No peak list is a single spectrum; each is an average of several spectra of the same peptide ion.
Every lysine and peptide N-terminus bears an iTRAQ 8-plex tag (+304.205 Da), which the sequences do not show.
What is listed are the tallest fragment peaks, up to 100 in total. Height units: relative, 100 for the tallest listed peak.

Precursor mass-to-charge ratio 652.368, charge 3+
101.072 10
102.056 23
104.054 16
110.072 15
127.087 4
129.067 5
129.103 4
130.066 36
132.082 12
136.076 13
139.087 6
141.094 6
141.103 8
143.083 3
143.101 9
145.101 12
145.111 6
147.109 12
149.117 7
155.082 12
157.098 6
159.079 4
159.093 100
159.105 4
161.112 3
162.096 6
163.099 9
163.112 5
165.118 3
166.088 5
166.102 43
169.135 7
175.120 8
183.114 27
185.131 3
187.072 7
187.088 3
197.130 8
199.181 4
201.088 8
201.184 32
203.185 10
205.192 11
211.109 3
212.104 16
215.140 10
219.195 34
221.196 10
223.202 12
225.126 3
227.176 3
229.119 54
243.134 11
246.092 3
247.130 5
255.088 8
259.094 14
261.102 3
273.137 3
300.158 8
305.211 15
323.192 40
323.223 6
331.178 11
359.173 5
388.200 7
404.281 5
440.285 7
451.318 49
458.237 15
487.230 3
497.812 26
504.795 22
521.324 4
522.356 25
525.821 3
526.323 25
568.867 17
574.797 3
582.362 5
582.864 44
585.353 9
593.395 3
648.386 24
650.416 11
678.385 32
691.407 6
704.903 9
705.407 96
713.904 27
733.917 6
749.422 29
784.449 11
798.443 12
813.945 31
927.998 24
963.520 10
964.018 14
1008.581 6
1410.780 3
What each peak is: 247.130 = y2, 497.812 = b4(2+), 526.323 = b5(2+), 582.864 = b6(2+), 648.386 = b7(2+), 705.407 = b8(2+), 798.443 = b9(2+), 229.119 = y2-H2O, 359.173 = internal-IMN, 102.056 = E immonium, 104.054 = M immonium, 159.093 = W immonium, 305.211 = tag ion
Proposed peptide: KAADGIMNWLEV (0.99)
Formula: C74[13C]14H143N21[15N]2O24S
Calculated monoisotopic mass: 1954.0807 Da
Intensity explained: 31%
Bond coverage: 7 of 11

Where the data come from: Taxonomy: Escherichia coli. MS/MS fragmentation: HCD.